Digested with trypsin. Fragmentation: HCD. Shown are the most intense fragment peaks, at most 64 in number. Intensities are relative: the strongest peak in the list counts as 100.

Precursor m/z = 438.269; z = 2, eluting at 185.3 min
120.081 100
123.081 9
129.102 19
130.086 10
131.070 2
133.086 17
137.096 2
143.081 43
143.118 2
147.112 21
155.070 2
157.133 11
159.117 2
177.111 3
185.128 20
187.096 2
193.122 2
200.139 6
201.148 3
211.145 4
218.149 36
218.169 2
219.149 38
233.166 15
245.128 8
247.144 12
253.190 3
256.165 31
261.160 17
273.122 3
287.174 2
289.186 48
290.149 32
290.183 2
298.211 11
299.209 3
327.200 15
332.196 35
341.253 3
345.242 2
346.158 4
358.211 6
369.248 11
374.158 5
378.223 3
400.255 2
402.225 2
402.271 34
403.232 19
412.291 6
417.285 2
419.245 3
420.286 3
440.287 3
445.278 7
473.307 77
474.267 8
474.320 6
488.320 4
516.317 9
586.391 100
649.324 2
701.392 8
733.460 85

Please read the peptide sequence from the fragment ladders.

A neutral mass of 874.523 Da follows from the precursor at m/z 438.269 with charge 2+.

Starting from water plus a proton (19.018), the y series reads from the C-terminus:
y1 147.112: +128.094 = K
y2 218.149: +71.037 = A
y3 289.186: +71.037 = A
y4 402.271: +113.085 = L/I
y5 473.307: +71.036 = A
y6 586.391: +113.084 = L/I
y7 733.460: +147.069 = F
From the last y ion up to MH+: 142.07 = possibly A + A

Reading the b ions from the N-terminus, with a proton (1.007) as the start:
b ion 143.081: +142.074 = possibly A + A
b ion 290.149: +147.068 = F
b ion 403.232: +113.083 = L/I
b ion 474.267: +71.035 = A

From these steps alone: {142.074}FLALAAK. L is written for L/I.

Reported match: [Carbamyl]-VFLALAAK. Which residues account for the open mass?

The gap of 142.074 is [Carbamyl]-V, calculated 142.074.
Its calculated mass is 874.528 Da, and the precursor gives 874.523.

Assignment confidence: high, 99%
Peak annotations:
immonium F: 120.081
y1-H2O: 129.102
y1-NH3: 130.086
b1: 143.081
y1: 147.112
LA-CO internal: 157.133
LA internal: 185.128
y2-H2O: 200.139
y2: 218.149
FL-CO internal: 233.166
ALA internal: 256.165
FL internal: 261.160
y3: 289.186
b2: 290.149
LAL internal: 298.211
ALAA internal: 327.200
FLA internal: 332.196
LALA internal: 369.248
y4: 402.271
b3: 403.232
FLAL internal: 445.278
y5: 473.307
b4: 474.267
y6: 586.391
y7: 733.460